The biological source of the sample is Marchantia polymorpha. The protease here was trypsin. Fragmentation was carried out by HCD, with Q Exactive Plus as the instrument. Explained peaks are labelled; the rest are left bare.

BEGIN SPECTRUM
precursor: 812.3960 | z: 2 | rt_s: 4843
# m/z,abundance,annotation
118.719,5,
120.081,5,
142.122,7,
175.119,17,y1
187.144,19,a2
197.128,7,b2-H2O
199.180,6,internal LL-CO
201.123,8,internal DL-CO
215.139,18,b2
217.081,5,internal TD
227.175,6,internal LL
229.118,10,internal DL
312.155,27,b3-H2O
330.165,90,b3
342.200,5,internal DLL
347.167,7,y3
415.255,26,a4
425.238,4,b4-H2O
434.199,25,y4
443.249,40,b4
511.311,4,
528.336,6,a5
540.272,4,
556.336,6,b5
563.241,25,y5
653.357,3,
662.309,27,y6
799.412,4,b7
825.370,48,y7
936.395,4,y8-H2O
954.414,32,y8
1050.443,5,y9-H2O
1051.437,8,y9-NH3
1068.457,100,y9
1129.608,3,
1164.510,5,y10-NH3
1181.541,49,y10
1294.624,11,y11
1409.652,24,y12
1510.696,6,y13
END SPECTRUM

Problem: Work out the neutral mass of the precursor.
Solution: 1622.777 Da; that is (m/z − 1.00728) times 2.

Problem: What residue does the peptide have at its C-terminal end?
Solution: Arginine, symbol R.

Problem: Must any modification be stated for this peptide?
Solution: No, nothing to report.

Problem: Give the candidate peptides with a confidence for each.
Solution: ITDLLNEYVESGDR
Estimated probability: 99%

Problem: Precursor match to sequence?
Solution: Referenced to the computed m/z of 812.3967, the error is -0.8 ppm.

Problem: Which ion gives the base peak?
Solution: The signal at m/z 1068.457 corresponds to y9, namely the last 9 residues (NEYVESGDR), charge 1+.